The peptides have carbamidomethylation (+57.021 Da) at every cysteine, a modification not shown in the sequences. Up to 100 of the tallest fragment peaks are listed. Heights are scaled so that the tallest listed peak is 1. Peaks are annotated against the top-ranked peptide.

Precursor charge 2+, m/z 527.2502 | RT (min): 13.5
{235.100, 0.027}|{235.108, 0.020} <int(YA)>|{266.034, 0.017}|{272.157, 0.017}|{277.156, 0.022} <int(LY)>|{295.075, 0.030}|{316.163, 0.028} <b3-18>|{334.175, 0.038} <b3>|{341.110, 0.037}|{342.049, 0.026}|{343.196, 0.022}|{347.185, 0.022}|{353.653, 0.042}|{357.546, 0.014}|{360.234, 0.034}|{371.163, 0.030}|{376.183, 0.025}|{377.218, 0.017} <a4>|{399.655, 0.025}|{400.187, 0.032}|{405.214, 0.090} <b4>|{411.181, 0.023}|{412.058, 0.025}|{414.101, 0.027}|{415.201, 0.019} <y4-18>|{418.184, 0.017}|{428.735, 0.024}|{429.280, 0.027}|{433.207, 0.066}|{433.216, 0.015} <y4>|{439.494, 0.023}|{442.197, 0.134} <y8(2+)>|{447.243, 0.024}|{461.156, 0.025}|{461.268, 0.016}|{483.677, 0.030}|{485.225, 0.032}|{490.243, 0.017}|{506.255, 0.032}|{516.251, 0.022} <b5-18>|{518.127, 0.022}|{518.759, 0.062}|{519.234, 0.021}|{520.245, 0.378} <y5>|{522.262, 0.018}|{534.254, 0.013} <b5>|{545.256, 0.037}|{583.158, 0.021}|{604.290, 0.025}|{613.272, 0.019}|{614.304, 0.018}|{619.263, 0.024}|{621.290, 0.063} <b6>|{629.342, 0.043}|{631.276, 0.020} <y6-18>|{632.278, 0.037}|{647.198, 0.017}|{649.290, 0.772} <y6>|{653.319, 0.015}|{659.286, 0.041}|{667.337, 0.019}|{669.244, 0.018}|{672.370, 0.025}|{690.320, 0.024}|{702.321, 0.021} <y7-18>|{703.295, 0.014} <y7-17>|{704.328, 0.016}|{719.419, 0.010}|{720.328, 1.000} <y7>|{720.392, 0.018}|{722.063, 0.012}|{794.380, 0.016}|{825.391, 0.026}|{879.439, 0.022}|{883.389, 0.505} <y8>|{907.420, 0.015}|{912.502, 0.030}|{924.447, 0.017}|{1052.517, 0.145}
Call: GLYAESSNGR
How sure: almost certain
Could also be: none found
Theoretical neutral mass: 1052.4887 Da | Bonds covered: 5 of 9 | Observed mass: 1052.486 Da

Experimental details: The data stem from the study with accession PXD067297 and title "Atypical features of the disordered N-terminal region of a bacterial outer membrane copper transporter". Sample origin: Caulobacter vibrioides NA1000. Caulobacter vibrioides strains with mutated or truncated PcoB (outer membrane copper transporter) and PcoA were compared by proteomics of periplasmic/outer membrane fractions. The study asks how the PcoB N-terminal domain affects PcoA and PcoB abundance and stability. Experimental condition: strain: NA1000; medium: PYE. For digestion, trypsin was used. Instrument used: timsTOF Pro.